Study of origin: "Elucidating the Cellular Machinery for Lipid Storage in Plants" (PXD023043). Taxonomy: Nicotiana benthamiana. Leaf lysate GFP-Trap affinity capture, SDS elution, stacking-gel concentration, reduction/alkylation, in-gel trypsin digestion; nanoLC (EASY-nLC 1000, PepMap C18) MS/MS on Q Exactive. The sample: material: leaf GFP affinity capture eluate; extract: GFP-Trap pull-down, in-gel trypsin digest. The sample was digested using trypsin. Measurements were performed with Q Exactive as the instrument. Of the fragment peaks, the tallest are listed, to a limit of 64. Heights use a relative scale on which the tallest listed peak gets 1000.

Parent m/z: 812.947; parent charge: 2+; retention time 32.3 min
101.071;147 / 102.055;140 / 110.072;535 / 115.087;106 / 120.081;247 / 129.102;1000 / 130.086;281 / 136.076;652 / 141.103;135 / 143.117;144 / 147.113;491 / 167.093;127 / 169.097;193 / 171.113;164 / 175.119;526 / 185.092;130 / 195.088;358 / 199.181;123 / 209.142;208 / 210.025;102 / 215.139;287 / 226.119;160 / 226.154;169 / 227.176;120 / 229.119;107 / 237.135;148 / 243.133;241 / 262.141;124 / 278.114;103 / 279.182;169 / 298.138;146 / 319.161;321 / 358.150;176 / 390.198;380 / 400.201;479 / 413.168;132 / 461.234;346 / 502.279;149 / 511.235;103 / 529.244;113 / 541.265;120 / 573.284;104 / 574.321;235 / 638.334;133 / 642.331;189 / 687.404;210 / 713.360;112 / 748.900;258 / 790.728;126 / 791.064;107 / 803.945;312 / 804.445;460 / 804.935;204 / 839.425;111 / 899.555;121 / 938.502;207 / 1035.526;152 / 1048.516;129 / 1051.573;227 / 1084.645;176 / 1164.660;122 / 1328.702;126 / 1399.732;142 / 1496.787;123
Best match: KPAEDGQLVILAAGDK (prob. 0.99)
Molecular formula: C71H121N19O24; Backbone bonds with an ion: 13 of 15; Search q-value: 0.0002; Precursor neutral mass: 1623.879 Da
Peak assignments:
- 101.07: imm. Q
- 102.06: imm. E
- 129.10: y(1)-18
- 130.09: y(1)-17
- 147.11: y(1)
- 226.15: b(2)
- 262.14: y(2)
- 279.18: b(3)-18
- 298.14: int. PAE
- 319.16: y(3)
- 390.20: y(4)
- 413.17: int. PAED
- 461.23: y(5)
- 541.27: b(5)
- 574.32: y(6)
- 687.40: y(7)
- 748.90: y(15)(2+)
- 803.95: parent-18(2+)
- 804.45: parent-18(2+)+i
- 839.43: b(8)
- 899.56: y(9)
- 938.50: b(9)
- 1051.57: b(10)
- 1084.65: y(11)
- 1164.66: b(11)
- 1328.70: y(13)
- 1399.73: y(14)
- 1496.79: y(15)